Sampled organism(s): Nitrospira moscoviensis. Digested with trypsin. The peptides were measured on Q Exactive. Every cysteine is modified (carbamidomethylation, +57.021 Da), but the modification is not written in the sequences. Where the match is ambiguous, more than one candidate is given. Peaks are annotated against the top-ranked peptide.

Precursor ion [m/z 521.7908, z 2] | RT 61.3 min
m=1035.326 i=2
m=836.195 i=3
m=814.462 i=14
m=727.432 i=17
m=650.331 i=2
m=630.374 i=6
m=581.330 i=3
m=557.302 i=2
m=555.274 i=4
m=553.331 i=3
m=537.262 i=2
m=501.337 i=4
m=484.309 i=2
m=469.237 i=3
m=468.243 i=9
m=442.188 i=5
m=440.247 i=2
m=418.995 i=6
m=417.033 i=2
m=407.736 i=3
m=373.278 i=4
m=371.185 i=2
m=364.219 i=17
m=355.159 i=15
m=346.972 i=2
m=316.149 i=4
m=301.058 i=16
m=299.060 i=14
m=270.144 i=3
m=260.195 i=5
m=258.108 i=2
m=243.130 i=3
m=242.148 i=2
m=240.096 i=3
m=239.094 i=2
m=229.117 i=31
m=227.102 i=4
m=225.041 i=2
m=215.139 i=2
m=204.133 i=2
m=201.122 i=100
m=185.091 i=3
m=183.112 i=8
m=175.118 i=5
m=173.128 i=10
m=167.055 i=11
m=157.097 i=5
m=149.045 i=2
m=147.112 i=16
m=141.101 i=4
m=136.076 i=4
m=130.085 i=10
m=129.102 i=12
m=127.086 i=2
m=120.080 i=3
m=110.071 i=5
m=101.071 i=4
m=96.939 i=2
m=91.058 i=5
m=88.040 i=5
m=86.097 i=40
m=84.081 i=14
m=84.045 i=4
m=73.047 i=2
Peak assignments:
m/z 147.112: y1 +K
m/z 260.195: y2 +L
m/z 373.278: y3 +L
m/z 501.337: y4 +Q
m/z 630.374: y5 +E
m/z 727.432: y6 +P
m/z 364.219: y6²⁺
m/z 814.462: y7 +S
m/z 407.736: y7²⁺
m/z 229.117: b2 +DL
m/z 316.149: b3 +S
m/z 129.102: y1-H2O
m/z 130.085: y1-NH3
m/z 484.309: y4-NH3
m/z 88.040: a1
m/z 201.122: a2
m/z 157.097: int SP-CO
m/z 185.091: int SP
m/z 227.102: int PE
m/z 240.096: int EQ-H2O
m/z 242.148: int QL
m/z 258.108: int EQ
m/z 355.159: int PEQ
m/z 442.188: int SPEQ
m/z 468.243: int PEQL
m/z 581.330: int PEQLL
m/z 84.045: imm(E-H2O)
m/z 84.081: imm(K-NH3)
m/z 86.097: imm(L/I)
m/z 101.071: imm(Q)
Best hit: DLSPEQLLK (99%)
PTMs: none
Calculated mass: 1041.5706 Da
Matched intensity: 72%
Backbone bonds with an ion: 7 of 8
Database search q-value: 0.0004
Protein: N-acetyltransferase, GCN5-related (NITMOv2_0305, A0A0K2G712)
Position in protein: 16-24
Neutral mass: 1041.567 Da
Order taken from the database: D1-L2